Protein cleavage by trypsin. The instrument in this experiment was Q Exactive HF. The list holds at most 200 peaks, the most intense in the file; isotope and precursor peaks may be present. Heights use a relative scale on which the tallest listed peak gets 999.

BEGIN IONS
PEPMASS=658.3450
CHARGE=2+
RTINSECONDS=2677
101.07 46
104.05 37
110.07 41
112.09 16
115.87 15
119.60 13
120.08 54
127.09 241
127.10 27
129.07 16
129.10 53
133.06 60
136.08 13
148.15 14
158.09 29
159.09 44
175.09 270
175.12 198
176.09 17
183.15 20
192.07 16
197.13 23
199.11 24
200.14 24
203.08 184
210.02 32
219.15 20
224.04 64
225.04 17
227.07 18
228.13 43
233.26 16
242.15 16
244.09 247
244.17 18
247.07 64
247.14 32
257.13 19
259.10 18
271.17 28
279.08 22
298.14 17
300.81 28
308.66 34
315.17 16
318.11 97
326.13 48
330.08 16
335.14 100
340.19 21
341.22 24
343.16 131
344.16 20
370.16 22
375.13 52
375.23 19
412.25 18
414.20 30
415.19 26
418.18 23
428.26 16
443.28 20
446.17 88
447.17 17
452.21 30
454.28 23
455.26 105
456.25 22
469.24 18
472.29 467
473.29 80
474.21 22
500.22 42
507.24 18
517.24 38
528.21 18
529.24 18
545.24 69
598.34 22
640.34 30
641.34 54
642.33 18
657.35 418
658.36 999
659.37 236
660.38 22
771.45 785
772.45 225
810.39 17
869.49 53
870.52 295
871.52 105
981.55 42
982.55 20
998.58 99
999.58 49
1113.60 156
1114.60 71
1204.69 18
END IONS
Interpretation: AMDQVIWPTVR
Certainty: very high
PTMs: none
Molecular formula: C59H94N16O16S
Calculated mass: 1314.6754 Da
Precursor mass error: +0.0 ppm
Intensity explained: 57%
Cleavages seen: 7 of 10
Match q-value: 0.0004
Observed mass: 1314.675 Da
Order not shown by the fragments: A1-M2, I6-W7, T9-V10
Labelled peaks: 101.07 (imm Q); 104.05 (imm M); 112.09 (imm R-NH3); 158.09 (y1-NH3); 159.09 (imm W); 175.09 (a2); 175.12 (y1); 176.09 (a2 M+1); 199.11 (internal-PT); 200.14 (internal-QV-CO); 203.08 (b2); 228.13 (internal-QV); 244.09 (internal-DQ); 247.07 (internal-MD); 318.11 (b3); 341.22 (internal-QVI); 343.16 (internal-DQV); 344.16 (internal-DQV M+1); 375.13 (internal-MDQ); 375.23 (y3); 446.17 (b4); 447.17 (b4 M+1); 454.28 (y4-H2O); 455.26 (y4-NH3); 472.29 (y4); 473.29 (y4 M+1); 517.24 (a5); 528.21 (b5-NH3); 545.24 (b5); 641.34 (y5-NH3); 771.45 (y6); 772.45 (y6 M+1); 870.52 (y7); 871.52 (y7 M+1); 981.55 (y8-NH3); 982.55 (y8-NH3 M+1); 998.58 (y8); 999.58 (y8 M+1); 1113.60 (y9); 1114.60 (y9 M+1)